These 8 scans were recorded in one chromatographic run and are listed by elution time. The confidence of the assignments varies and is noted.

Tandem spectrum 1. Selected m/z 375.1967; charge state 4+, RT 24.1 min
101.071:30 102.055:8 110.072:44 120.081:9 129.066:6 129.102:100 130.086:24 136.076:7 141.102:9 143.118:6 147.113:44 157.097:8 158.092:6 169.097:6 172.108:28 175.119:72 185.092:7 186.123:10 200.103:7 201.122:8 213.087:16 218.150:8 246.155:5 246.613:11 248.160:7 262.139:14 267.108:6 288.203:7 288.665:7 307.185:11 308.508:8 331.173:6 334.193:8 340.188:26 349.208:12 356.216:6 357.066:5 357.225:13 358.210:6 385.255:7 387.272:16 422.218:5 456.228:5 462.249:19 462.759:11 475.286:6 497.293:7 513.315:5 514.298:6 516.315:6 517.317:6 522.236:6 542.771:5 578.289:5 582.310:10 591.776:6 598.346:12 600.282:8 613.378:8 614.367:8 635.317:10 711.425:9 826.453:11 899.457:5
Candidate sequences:
- LGKDGQENGHITTK: 0.90
Matched peaks:
101.071 30 imm Q
102.055 8 imm E
110.072 44 imm H
120.081 9 ?
129.066 6 ?
129.102 100 y1-H2O+
130.086 24 y1-NH3+
136.076 7 ?
141.102 9 b3-H2O++
143.118 6 a2+
147.113 44 y1+
157.097 8 ?
158.092 6 ?
169.097 6 ?
172.108 28 ?
175.119 72 ?
185.092 7 ?
186.123 10 ?
200.103 7 ?
201.122 8 ?
213.087 16 ?
218.150 8 ?
246.155 5 ?
246.613 11 ?
248.160 7 y2+
262.139 14 ?
267.108 6 ?
288.203 7 ?
288.665 7 ?
307.185 11 ?
308.508 8 ?
331.173 6 ?
334.193 8 ?
340.188 26 ?
349.208 12 y3+
356.216 6 ?
357.066 5 ?
357.225 13 ?
358.210 6 ?
385.255 7 ?
387.272 16 ?
422.218 5 ?
456.228 5 ?
462.249 19 ?
462.759 11 ?
475.286 6 ?
497.293 7 ?
513.315 5 ?
514.298 6 ?
516.315 6 ?
517.317 6 ?
522.236 6 ?
542.771 5 y10++
578.289 5 ?
582.310 10 ?
591.776 6 y11-NH3++
598.346 12 ?
600.282 8 y11++
613.378 8 ?
614.367 8 ?
635.317 10 ?
711.425 9 ?
826.453 11 ?
899.457 5 y8+

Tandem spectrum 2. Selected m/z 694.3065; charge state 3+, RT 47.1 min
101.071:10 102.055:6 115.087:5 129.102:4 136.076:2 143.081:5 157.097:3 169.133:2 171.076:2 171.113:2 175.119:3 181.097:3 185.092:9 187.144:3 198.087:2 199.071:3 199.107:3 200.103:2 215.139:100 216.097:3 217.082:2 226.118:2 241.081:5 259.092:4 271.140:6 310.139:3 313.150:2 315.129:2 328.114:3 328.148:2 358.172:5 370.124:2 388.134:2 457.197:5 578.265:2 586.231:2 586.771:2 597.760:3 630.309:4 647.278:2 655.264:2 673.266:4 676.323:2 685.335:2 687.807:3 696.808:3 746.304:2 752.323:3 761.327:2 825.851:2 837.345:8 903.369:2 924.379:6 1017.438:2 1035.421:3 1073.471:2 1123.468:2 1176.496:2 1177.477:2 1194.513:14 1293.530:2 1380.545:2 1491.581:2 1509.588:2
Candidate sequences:
- AAQSPQQHSSGDPTEEESPV: 0.90
Matched peaks:
101.071 10 imm Q
102.055 6 imm E
115.087 5 a2+
129.102 4 ?
136.076 2 ?
143.081 5 b2+
157.097 3 SP-CO internal
169.133 2 ?
171.076 2 ?
171.113 2 PT-CO internal
175.119 3 ?
181.097 3 PT-H2O internal
185.092 9 SP internal
187.144 3 ?
198.087 2 QS-H2O internal
199.071 3 ES-H2O internal
199.107 3 PT internal
200.103 2 AQ internal
215.139 100 y2+
216.097 3 QS internal
217.082 2 ES internal
226.118 2 PQ internal
241.081 5 EE-H2O internal
259.092 4 EE internal
271.140 6 b3+
310.139 3 PTE-H2O internal
313.150 2 QSP internal
315.129 2 ?
328.114 3 ?
328.148 2 PTE internal
358.172 5 b4+
370.124 2 EEE-H2O internal
388.134 2 EEE internal
457.197 5 ?
578.265 2 PQQHS internal
586.231 2 PTEEE internal
586.771 2 ?
597.760 3 b12++
630.309 4 ?
647.278 2 ?
655.264 2 ?
673.266 4 PTEEES internal
676.323 2 ?
685.335 2 ?
687.807 3 b14-H2O++
696.808 3 b14++
746.304 2 ?
752.323 3 b15-H2O++
761.327 2 b15++
825.851 2 b16++
837.345 8 ?
903.369 2 ?
924.379 6 ?
1017.438 2 ?
1035.421 3 ?
1073.471 2 ?
1123.468 2 ?
1176.496 2 b12-H2O+
1177.477 2 b12-NH3+
1194.513 14 b12+
1293.530 2 ?
1380.545 2 ?
1491.581 2 ?
1509.588 2 ?

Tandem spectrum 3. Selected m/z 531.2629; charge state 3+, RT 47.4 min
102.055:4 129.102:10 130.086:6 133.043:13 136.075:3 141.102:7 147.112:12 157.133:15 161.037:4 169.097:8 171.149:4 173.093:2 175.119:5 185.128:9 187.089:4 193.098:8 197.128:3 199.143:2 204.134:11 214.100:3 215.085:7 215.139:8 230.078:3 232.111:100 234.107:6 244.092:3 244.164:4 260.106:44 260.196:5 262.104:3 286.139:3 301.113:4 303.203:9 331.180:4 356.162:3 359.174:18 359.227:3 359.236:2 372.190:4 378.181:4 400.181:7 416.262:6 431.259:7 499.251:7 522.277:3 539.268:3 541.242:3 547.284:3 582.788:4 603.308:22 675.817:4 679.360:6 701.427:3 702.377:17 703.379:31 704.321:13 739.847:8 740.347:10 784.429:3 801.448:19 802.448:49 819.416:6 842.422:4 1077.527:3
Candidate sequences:
- LAGGESSC(+57.02)EGRVELK: 0.90
Matched peaks:
102.055 4 imm E
129.102 10 y1-H2O+
130.086 6 y1-NH3+
133.043 13 imm C(cam)
136.075 3 ?
141.102 7 ?
147.112 12 y1+
157.133 15 a2+
161.037 4 ?
169.097 8 ?
171.149 4 ?
173.093 2 ?
175.119 5 ?
185.128 9 b2+
187.089 4 ?
193.098 8 ?
197.128 3 ?
199.143 2 ?
204.134 11 ?
214.100 3 ?
215.085 7 ?
215.139 8 ?
230.078 3 ?
232.111 100 ?
234.107 6 ?
244.092 3 ?
244.164 4 ?
260.106 44 ?
260.196 5 y2+
262.104 3 ?
286.139 3 ?
301.113 4 ?
303.203 9 ?
331.180 4 ?
356.162 3 ?
359.174 18 ?
359.227 3 ?
359.236 2 ?
372.190 4 ?
378.181 4 ?
400.181 7 ?
416.262 6 ?
431.259 7 ?
499.251 7 ?
522.277 3 ?
539.268 3 y9++
541.242 3 ?
547.284 3 ?
582.788 4 y10++
603.308 22 ?
675.817 4 y12++
679.360 6 ?
701.427 3 y6+
702.377 17 ?
703.379 31 ?
704.321 13 y13++
739.847 8 y14++
740.347 10 y14++ isotope
784.429 3 ?
801.448 19 ?
802.448 49 ?
819.416 6 ?
842.422 4 ?
1077.527 3 y9+

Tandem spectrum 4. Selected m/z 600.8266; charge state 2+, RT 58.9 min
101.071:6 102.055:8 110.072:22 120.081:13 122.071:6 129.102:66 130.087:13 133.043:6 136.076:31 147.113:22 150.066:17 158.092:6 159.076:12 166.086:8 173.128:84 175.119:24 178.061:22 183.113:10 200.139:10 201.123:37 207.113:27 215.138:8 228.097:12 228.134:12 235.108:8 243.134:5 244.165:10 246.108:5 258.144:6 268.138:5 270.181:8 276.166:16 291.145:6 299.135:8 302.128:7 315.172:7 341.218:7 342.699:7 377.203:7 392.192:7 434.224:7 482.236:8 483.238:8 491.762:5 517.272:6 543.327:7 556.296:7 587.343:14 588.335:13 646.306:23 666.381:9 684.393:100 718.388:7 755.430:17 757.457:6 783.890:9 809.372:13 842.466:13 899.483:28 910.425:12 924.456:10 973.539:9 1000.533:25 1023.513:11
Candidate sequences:
- SLTGSAPPLTEK: 0.99
Matched peaks:
101.071 6 ?
102.055 8 imm E
110.072 22 ?
120.081 13 ?
122.071 6 ?
129.102 66 y1-H2O+
130.087 13 y1-NH3+
133.043 6 ?
136.076 31 ?
147.113 22 y1+
150.066 17 ?
158.092 6 ?
159.076 12 TG internal
166.086 8 ?
173.128 84 a2+
175.119 24 ?
178.061 22 ?
183.113 10 b2-H2O+
200.139 10 ?
201.123 37 b2+
207.113 27 ?
215.138 8 LT internal
228.097 12 TGS-H2O internal
228.134 12 ?
235.108 8 ?
243.134 5 ?
244.165 10 ?
246.108 5 TGS internal
258.144 6 y2-H2O+
268.138 5 ?
270.181 8 ?
276.166 16 ?
291.145 6 ?
299.135 8 ?
302.128 7 ?
315.172 7 ?
341.218 7 ?
342.699 7 y6++
377.203 7 y3+
392.192 7 ?
434.224 7 ?
482.236 8 ?
483.238 8 ?
491.762 5 y10-H2O++
517.272 6 ?
543.327 7 ?
556.296 7 ?
587.343 14 y5+
588.335 13 ?
646.306 23 ?
666.381 9 y6-H2O+
684.393 100 y6+
718.388 7 ?
755.430 17 y7+
757.457 6 ?
783.890 9 ?
809.372 13 ?
842.466 13 y8+
899.483 28 y9+
910.425 12 ?
924.456 10 ?
973.539 9 ?
1000.533 25 y10+
1023.513 11 ?

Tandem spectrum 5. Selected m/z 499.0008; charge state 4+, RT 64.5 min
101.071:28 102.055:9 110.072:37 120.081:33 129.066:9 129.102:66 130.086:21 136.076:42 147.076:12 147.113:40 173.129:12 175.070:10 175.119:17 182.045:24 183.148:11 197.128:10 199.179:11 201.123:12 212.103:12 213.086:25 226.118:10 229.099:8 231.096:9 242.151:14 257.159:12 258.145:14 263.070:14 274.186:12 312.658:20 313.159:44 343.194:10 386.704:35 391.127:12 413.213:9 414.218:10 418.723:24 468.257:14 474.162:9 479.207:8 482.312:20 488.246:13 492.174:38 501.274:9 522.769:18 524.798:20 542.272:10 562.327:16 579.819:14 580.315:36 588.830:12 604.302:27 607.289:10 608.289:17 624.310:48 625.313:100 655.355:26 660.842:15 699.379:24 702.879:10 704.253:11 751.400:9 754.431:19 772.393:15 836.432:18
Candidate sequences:
- DM(+15.99)QTPDIQLVHHSSIQK: 0.99
Matched peaks:
101.071 28 imm Q
102.055 9 ?
110.072 37 imm H
120.081 33 ?
129.066 9 ?
129.102 66 y1-H2O+
130.086 21 y1-NH3+
136.076 42 ?
147.076 12 ?
147.113 40 y1+
173.129 12 ?
175.070 10 ?
175.119 17 ?
182.045 24 ?
183.148 11 ?
197.128 10 ?
199.179 11 ?
201.123 12 ?
212.103 12 ?
213.086 25 ?
226.118 10 ?
229.099 8 ?
231.096 9 ?
242.151 14 ?
257.159 12 y2-H2O+
258.145 14 y2-NH3+
263.070 14 b2+
274.186 12 ?
312.658 20 ?
313.159 44 ?
343.194 10 ?
386.704 35 ?
391.127 12 b3+
413.213 9 ?
414.218 10 ?
418.723 24 y7++
468.257 14 y8++
474.162 9 b4-H2O+
479.207 8 ?
482.312 20 ?
488.246 13 ?
492.174 38 b4+
501.274 9 y13+++
522.769 18 ?
524.798 20 y9++
542.272 10 ?
562.327 16 y5+
579.819 14 y10-H2O++
580.315 36 y10-NH3++
588.830 12 y10++
604.302 27 ?
607.289 10 ?
608.289 17 ?
624.310 48 ?
625.313 100 ?
655.355 26 ?
660.842 15 ?
699.379 24 y6+
702.879 10 y12++
704.253 11 b6+
751.400 9 y13++
754.431 19 ?
772.393 15 ?
836.432 18 y7+

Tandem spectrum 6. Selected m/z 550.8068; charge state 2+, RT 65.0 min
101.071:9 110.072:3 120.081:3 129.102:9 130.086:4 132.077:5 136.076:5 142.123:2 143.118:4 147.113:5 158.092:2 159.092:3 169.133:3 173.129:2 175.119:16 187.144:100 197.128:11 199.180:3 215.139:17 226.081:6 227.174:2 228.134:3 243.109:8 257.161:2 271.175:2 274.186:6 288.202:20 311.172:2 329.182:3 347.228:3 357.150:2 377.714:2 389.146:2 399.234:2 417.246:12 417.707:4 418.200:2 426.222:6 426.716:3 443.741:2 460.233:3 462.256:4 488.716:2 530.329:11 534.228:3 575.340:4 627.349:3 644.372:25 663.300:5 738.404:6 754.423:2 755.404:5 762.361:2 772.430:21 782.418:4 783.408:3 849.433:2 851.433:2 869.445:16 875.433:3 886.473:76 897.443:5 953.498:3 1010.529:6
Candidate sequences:
- TLNQNLELR: 0.99
Matched peaks:
101.071 9 imm Q
110.072 3 ?
120.081 3 ?
129.102 9 ?
130.086 4 ?
132.077 5 ?
136.076 5 ?
142.123 2 ?
143.118 4 ?
147.113 5 ?
158.092 2 y1-NH3+
159.092 3 ?
169.133 3 ?
173.129 2 ?
175.119 16 y1+
187.144 100 a2+
197.128 11 b2-H2O+
199.180 3 ?
215.139 17 b2+
226.081 6 ?
227.174 2 ?
228.134 3 LN internal
243.109 8 NQ internal
257.161 2 ?
271.175 2 y2-NH3+
274.186 6 ?
288.202 20 y2+
311.172 2 b3-H2O+
329.182 3 b3+
347.228 3 ?
357.150 2 NQN internal
377.714 2 y6-H2O++
389.146 2 ?
399.234 2 y3-H2O+
417.246 12 y3+
417.707 4 ?
418.200 2 ?
426.222 6 ?
426.716 3 ?
443.741 2 y7++
460.233 3 ?
462.256 4 ?
488.716 2 ?
530.329 11 y4+
534.228 3 ?
575.340 4 ?
627.349 3 y5-NH3+
644.372 25 y5+
663.300 5 ?
738.404 6 ?
754.423 2 y6-H2O+
755.404 5 y6-NH3+
762.361 2 ?
772.430 21 y6+
782.418 4 ?
783.408 3 ?
849.433 2 ?
851.433 2 ?
869.445 16 y7-NH3+
875.433 3 ?
886.473 76 y7+
897.443 5 ?
953.498 3 ?
1010.529 6 ?

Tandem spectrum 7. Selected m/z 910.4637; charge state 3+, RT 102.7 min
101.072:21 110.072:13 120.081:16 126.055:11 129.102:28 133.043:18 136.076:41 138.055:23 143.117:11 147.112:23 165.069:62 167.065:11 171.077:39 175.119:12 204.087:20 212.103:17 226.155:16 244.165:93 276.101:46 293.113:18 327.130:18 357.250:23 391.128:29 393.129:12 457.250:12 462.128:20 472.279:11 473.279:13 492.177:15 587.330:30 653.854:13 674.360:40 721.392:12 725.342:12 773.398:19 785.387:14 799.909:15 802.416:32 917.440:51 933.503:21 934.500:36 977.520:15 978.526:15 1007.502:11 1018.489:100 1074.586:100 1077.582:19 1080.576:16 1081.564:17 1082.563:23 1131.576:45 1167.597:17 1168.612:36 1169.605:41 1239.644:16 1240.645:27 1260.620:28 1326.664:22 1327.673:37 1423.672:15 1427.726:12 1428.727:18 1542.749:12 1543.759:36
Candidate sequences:
- EEIHKDLLVTGAYEITDQSGGAGGLR: 0.90
Matched peaks:
101.072 21 imm Q
110.072 13 imm H
120.081 16 ?
126.055 11 ?
129.102 28 ?
133.043 18 ?
136.076 41 imm Y
138.055 23 ?
143.117 11 ?
147.112 23 ?
165.069 62 ?
167.065 11 ?
171.077 39 ?
175.119 12 y1+
204.087 20 ?
212.103 17 ?
226.155 16 ?
244.165 93 ?
276.101 46 ?
293.113 18 ?
327.130 18 ?
357.250 23 ?
391.128 29 ?
393.129 12 ?
457.250 12 ?
462.128 20 ?
472.279 11 ?
473.279 13 y5+
492.177 15 ?
587.330 30 y7+
653.854 13 b12++
674.360 40 y8+
721.392 12 ?
725.342 12 ?
773.398 19 ?
785.387 14 y9-NH3+
799.909 15 b14++
802.416 32 y9+
917.440 51 y10+
933.503 21 ?
934.500 36 ?
977.520 15 ?
978.526 15 b8+
1007.502 11 ?
1018.489 100 y11+
1074.586 100 ?
1077.582 19 b9+
1080.576 16 ?
1081.564 17 ?
1082.563 23 ?
1131.576 45 y12+
1167.597 17 ?
1168.612 36 ?
1169.605 41 ?
1239.644 16 ?
1240.645 27 ?
1260.620 28 y13+
1326.664 22 ?
1327.673 37 ?
1423.672 15 y14+
1427.726 12 ?
1428.727 18 ?
1542.749 12 ?
1543.759 36 ?

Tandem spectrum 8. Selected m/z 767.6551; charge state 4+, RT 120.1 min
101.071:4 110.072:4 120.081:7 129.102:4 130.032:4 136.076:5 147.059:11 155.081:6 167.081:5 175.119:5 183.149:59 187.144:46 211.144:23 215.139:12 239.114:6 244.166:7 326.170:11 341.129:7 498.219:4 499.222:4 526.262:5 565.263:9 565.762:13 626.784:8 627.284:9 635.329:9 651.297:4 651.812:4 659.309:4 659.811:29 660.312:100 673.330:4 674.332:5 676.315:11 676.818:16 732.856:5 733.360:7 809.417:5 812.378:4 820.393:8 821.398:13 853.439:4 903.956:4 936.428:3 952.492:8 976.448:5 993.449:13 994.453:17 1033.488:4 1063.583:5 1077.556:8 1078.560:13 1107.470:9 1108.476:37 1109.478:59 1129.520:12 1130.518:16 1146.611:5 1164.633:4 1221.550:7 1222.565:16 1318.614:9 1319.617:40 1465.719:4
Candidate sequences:
- LSLSLHDSPLTPGQSEEIQLLHEEVAPK: 0.60
Matched peaks:
101.071 4 imm Q
110.072 4 imm H
120.081 7 ?
129.102 4 y1-H2O+
130.032 4 ?
136.076 5 ?
147.059 11 ?
155.081 6 ?
167.081 5 ?
175.119 5 ?
183.149 59 ?
187.144 46 ?
211.144 23 ?
215.139 12 ?
239.114 6 ?
244.166 7 y2+
326.170 11 ?
341.129 7 ?
498.219 4 ?
499.222 4 ?
526.262 5 ?
565.263 9 ?
565.762 13 ?
626.784 8 ?
627.284 9 ?
635.329 9 y17+++
651.297 4 ?
651.812 4 ?
659.309 4 ?
659.811 29 ?
660.312 100 ?
673.330 4 ?
674.332 5 ?
676.315 11 ?
676.818 16 ?
732.856 5 ?
733.360 7 ?
809.417 5 y7+
812.378 4 ?
820.393 8 ?
821.398 13 ?
853.439 4 b8+
903.956 4 y16++
936.428 3 ?
952.492 8 y17++
976.448 5 ?
993.449 13 ?
994.453 17 ?
1033.488 4 ?
1063.583 5 b10+
1077.556 8 ?
1078.560 13 ?
1107.470 9 ?
1108.476 37 ?
1109.478 59 ?
1129.520 12 ?
1130.518 16 ?
1146.611 5 b11-H2O+
1164.633 4 b11+
1221.550 7 ?
1222.565 16 ?
1318.614 9 ?
1319.617 40 ?
1465.719 4 ?

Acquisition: The biological source of the sample is Mus musculus. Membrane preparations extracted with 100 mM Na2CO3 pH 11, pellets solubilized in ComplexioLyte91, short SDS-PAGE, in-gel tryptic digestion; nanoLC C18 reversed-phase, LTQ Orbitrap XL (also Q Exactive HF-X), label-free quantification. The sample: genotype: wild type; material: bladder; extract: integral membrane fraction (carbonate-extracted); time: adult. Protease used: trypsin.